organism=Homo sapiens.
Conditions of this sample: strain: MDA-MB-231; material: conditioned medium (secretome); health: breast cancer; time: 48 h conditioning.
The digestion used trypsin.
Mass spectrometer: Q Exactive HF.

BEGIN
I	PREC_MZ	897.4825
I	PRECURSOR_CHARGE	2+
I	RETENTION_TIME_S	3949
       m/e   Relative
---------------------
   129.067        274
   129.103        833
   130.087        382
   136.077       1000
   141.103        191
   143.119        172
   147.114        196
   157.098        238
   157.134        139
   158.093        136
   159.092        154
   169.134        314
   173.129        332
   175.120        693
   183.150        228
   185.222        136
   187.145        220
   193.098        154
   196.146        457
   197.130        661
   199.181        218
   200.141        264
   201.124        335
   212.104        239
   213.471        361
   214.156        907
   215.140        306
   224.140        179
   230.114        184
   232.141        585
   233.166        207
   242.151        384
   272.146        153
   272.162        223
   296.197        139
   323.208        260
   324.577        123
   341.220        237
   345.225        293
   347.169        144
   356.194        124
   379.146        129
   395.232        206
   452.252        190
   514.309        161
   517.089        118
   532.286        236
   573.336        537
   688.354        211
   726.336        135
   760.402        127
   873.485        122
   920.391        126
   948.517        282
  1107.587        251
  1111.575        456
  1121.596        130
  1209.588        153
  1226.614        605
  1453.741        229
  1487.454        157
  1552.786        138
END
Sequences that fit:
  QIVAGVN[Deamidated]YFLDVELGR	near certain
Modified residues: deamidation on N7; Matched intensity: 50%; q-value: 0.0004; Measured neutral mass: 1792.950 Da
Ion assignments: internal AG 129.067, internal GV-CO 129.103, immonium Y 136.077, internal GV 157.098, y1-NH3 158.093, y1 175.120, a2 214.156, b2-H2O 224.140, y2 232.141, b2 242.151, b3-H2O 323.208, b3 341.220, y3 345.225, b4-NH3 395.232, b5-NH3 452.252, y5 573.336, y8 948.517, y9 1111.575, y10-NH3 1209.588, y10 1226.614, y13 1453.741